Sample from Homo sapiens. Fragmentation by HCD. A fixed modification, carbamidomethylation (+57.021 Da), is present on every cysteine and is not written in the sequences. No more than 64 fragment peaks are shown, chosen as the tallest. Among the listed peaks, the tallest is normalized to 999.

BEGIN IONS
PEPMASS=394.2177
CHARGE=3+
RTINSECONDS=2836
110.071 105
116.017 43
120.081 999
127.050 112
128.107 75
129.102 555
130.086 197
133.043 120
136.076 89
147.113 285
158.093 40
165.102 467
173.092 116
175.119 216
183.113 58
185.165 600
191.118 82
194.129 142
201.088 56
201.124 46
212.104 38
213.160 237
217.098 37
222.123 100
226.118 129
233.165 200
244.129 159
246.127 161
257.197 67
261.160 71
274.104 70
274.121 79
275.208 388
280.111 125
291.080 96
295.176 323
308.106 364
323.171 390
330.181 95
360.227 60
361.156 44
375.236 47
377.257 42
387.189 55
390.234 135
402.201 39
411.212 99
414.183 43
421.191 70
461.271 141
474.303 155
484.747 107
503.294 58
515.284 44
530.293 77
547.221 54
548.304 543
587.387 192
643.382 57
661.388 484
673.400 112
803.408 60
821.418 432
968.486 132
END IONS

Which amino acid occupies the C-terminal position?
K, that is, lysine.

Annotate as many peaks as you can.
- y1 +K, 147.113
- y2 +K, 275.208
- y3 +D, 390.234
- y4 +A, 461.271
- y5 +S, 548.304
- y6 +L, 661.388
- y7 +C, 821.418
- y7^2, 411.212
- y8 +F, 968.486
- y8^2, 484.747
- b2 +VI, 213.160
- b3 +F, 360.227
- y1-H2O, 129.102
- y1-NH3, 130.086
- y2-H2O, 257.197
- y5-H2O, 530.293
- y6-H2O, 643.382
- y7-H2O, 803.408
- a2, 185.165
- int(LS-H2O), 183.113
- int(LS), 201.124
- int(IF-CO), 233.165
- int(DK), 244.129
- int(CL-CO), 246.127
- int(IF), 261.160
- int(SAD), 274.104
- int(CL), 274.121
- int(FC-CO), 280.111
- int(FC), 308.106
- int(CLS), 361.156
- int(LSAD), 387.189
- int(SADK), 402.201
- int(IFC), 421.191
- imm F, 120.081
- imm C(cam), 133.043

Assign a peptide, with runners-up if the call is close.
VIFCLSADKK
Estimated confidence: 0.99

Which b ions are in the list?
b2 and b3.

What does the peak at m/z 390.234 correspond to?
Assignment for m/z 390.234: y3, i.e. the last 3 residues (DKK), charge 1+.